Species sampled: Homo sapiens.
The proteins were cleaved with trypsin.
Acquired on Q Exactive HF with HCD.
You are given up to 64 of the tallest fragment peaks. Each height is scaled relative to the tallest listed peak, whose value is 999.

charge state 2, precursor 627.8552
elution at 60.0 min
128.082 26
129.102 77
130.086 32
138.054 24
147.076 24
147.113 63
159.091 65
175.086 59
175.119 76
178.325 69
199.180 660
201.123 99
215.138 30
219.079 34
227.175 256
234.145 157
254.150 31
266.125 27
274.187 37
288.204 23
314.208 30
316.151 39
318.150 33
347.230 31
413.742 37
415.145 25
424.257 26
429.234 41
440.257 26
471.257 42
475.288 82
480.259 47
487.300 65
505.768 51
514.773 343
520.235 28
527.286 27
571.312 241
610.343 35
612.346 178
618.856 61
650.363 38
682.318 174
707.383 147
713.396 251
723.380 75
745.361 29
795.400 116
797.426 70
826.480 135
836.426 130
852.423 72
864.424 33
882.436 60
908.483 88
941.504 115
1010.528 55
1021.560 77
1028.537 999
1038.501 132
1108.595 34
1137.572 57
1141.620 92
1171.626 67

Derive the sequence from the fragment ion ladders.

Precursor neutral mass is 1253.696 Da (m/z 627.8552, charge state 2+).

The y-ion series, read from the C-terminus, with a start of 19.018 (water plus a proton):
y1 147.113: +128.095 = K
y2 234.145: +87.032 = S
y3 347.230: +113.085 = L/I
y4 475.288: +128.058 = Q
y5 612.346: +137.058 = H
y6 713.396: +101.050 = T
y7 826.480: +113.084 = L/I
y8 941.504: +115.024 = D
y9 1028.537: +87.033 = S
y10 1141.620: +113.083 = L/I
Taking the last y ion from MH+ leaves 113.08 = L/I

The b ions, taken from the N-terminus, build up from a proton (1.007):
b2 227.175: +226.168 = a mass that would fit L/I + L/I
b3 314.208: +87.033 = S
b4 429.234: +115.026 = D
b 908.483: +479.249 = an unresolved gap
b 1021.560: +113.077 = L/I
b 1108.595: +87.035 = S
From: last b ion; to: whole peptide (MH+ - H2O); difference: 128.10 = K

LLSDLTHQISK is the matched peptide, and its calculated mass is 1253.698 Da. The masses do not tell L from I, so that choice is not read from the ladders.

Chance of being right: 99%
Peak assignments: 129.10 y1-18; 130.09 y1-17; 147.11 y1; 199.18 a2; 201.12 int LS; 215.14 int LT; 227.18 b2; 234.15 y2; 266.13 int HQ; 314.21 b3; 316.15 int LSD; 347.23 y3; 413.74 y7^2; 429.23 b4; 471.26 y8^2; 475.29 y4; 480.26 int LTHQ; 505.77 y9-18^2; 514.77 y9^2; 571.31 y10^2; 612.35 y5; 618.86 precursor-18^2; 713.40 y6; 826.48 y7; 908.48 b8; 941.50 y8; 1010.53 y9-18; 1021.56 b9; 1028.54 y9; 1108.60 b10; 1141.62 y10